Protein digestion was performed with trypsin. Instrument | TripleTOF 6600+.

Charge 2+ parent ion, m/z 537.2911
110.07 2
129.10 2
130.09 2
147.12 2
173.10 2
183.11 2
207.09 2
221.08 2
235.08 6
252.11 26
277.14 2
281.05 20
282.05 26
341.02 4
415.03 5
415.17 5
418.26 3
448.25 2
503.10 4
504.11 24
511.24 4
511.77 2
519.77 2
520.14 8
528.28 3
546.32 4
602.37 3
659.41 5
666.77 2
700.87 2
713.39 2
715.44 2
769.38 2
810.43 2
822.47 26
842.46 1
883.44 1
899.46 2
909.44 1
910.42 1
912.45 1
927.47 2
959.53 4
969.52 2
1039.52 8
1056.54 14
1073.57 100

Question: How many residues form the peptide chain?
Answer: Its length is 9 residues.

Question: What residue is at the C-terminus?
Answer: That is lysine (K).

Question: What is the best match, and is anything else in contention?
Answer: NHYLQLGTK
Reliability: 99%

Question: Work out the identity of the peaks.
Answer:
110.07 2 imm. H
129.10 2 ?
130.09 2 ?
147.12 2 y1
173.10 2 ?
183.11 2 ?
207.09 2 ?
221.08 2 ?
235.08 6 b2-NH3
252.11 26 b2
277.14 2 ?
281.05 20 ?
282.05 26 ?
341.02 4 ?
415.03 5 ?
415.17 5 b3
418.26 3 y4
448.25 2 ?
503.10 4 ?
504.11 24 ?
511.24 4 ?
511.77 2 ?
519.77 2 ?
520.14 8 ?
528.28 3 precursor-H2O++
546.32 4 y5
602.37 3 ?
659.41 5 y6
666.77 2 ?
700.87 2 ?
713.39 2 ?
715.44 2 ?
769.38 2 ?
810.43 2 ?
822.47 26 y7
842.46 1 ?
883.44 1 ?
899.46 2 ?
909.44 1 b8-H2O
910.42 1 b8-NH3
912.45 1 ?
927.47 2 b8
959.53 4 y8
969.52 2 ?
1039.52 8 ?
1056.54 14 ?
1073.57 100 precursor

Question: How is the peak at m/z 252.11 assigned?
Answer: It is b2 at m/z 252.11: the first 2 residues (NH), charge 1+.

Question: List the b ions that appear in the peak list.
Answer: b2, b3 and b8.

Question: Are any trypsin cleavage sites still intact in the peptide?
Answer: Count: 0.

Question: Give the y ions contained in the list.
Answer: y1, y4, y5, y6, y7 and y8.